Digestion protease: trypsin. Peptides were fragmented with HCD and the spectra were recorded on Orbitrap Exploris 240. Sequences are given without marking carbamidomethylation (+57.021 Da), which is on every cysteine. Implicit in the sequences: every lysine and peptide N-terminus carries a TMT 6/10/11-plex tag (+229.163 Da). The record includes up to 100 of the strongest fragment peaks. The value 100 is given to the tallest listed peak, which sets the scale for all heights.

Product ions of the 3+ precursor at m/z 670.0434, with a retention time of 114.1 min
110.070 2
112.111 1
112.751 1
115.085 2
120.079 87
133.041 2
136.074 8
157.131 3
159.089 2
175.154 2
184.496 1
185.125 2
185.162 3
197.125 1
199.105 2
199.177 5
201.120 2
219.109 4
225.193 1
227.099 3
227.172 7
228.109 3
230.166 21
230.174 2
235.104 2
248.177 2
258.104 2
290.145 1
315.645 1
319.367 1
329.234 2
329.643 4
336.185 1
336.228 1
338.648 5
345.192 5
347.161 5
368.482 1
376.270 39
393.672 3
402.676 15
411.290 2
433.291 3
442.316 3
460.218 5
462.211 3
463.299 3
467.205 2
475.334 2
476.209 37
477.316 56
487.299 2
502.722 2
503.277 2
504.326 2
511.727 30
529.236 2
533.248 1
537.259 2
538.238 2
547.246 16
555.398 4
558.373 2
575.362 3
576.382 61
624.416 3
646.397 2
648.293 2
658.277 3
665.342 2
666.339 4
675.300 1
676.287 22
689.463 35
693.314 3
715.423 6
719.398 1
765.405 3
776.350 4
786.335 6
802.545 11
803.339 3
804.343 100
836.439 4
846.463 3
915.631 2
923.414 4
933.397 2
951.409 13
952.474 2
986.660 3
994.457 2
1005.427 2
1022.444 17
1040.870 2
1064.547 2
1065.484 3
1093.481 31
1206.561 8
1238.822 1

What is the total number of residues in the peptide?
Residue count: 14.

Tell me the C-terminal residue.
Lysine [K].

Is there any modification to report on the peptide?
Yes. Modification(s): deamidation on N1.

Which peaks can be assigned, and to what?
{"y(1)": 376.270, "y(2)": 477.316, "y(3)": 576.382, "y(4)": 689.463, "y(5)": 802.545, "y(6)": 915.631, "y(7)": 986.660, "b(1)": 345.192, "b(2)": 460.218, "b(3)": 547.246, "b(4)": 676.287, "b(5)": 804.343, "b(6)": 951.409, "b(7)": 1022.444, "b(8)": 1093.481, "b(9)": 1206.561, "y(3)-H2O": 558.373, "y(4)-H2O^2": 336.228, "b(3)-H2O": 529.236, "b(4)-H2O": 658.277, "b(5)-H2O": 786.335, "b(6)-H2O": 933.397, "b(7)-NH3": 1005.427, "a(4)": 648.293, "a(5)": 776.350, "a(6)": 923.414, "a(7)": 994.457, "a(8)": 1065.484, "internal AL-CO": 157.131, "internal AL": 185.125, "internal LL-CO": 199.177, "internal VT": 201.120, "internal FA": 219.109, "internal LL": 227.172, "internal EQ": 258.104, "internal FAA": 290.145, "internal ALLL": 411.290, "internal EQFA": 476.209, "Imm-F": 120.079, "tag ion": 230.166}

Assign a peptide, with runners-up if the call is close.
{"N[Deamidated]DSEQFAALLLVTK": "99%"}

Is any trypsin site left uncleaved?
Missed sites: 0.

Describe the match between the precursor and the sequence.
Error in ppm: -10.5 (calculated m/z 670.0504).

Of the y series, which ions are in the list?
y1, y2, y3, y4, y5, y6 and y7.